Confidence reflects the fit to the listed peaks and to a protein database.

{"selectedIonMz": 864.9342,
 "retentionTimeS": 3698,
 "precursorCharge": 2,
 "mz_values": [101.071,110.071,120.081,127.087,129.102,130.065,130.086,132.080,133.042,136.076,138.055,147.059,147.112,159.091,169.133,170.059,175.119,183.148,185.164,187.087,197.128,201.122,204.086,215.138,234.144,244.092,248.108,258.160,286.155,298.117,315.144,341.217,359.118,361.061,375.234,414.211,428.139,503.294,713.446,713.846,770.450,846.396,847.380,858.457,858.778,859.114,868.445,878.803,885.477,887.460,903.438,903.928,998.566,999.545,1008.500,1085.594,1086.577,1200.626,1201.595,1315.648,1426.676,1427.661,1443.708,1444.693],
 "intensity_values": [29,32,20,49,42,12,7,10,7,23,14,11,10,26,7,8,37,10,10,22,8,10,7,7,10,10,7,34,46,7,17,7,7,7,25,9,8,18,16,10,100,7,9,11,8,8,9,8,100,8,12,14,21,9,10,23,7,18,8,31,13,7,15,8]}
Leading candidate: VWQDDSIN(+0.98)GPLQSLR
Confidence: near certain, 99%
Other possibilities: none
Molecular formula: C75H117N21O26 | Share of listed intensity explained: 54% | Backbone bonds with an ion: 10 of 14 | Neutral mass: 1727.854 Da | Order taken from the database: V1-W2, G9-L11, S13-L14
Annotated peaks:
y7: 770.450
y8: 885.477
b2: 286.155
y1: 175.119
a2: 258.160
y12: 1315.648
Imm-Q: 101.071
Imm-W: 159.091
y3: 375.234
y10: 1085.594
y9: 998.566
y11: 1200.626
y4: 503.294
WQ internal: 315.144
y13: 1443.708
y13-NH3: 1426.676
SI internal: 201.122
QD internal: 244.092
y13-NH3++: 713.846
y8-NH3: 868.445
b3: 414.211
QDD internal: 359.118

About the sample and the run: Biological source: Homo sapiens. Sample conditions: material: ejaculated spermatozoa. The digestion used trypsin. Fragmentation technique: HCD.